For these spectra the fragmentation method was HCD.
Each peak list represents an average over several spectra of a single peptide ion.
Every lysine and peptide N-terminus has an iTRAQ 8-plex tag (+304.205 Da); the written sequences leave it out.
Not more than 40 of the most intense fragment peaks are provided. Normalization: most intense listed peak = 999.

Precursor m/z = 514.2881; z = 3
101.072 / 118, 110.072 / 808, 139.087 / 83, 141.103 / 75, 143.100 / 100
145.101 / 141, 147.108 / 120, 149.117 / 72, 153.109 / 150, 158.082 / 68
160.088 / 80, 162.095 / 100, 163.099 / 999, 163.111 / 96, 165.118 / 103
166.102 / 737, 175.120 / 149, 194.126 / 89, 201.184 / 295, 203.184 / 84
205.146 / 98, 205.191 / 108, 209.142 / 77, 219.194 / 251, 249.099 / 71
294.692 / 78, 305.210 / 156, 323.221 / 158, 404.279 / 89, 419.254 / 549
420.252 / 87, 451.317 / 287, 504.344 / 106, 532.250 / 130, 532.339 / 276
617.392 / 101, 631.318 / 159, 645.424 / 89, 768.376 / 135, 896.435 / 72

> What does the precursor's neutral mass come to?
It is 1539.842 Da, since (m/z − 1.00728) × 3 gives that value.

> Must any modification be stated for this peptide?
No reportable modification.

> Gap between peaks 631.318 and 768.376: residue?
The gap equals 137.058 and corresponds to histidine (H), which has a residue mass of 137.059.

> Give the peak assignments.
175.120 y1 | 532.250 y4 | 631.318 y5 | 768.376 y6 | 896.435 y7 | 419.254 b1 | 532.339 b2 | 645.424 b3 | 504.344 a2 | 101.072 imm. Q | 110.072 imm. H | 305.210 whole tag | 420.252 b1 iso1

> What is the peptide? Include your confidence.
{"NIIQHVENNR": 0.99}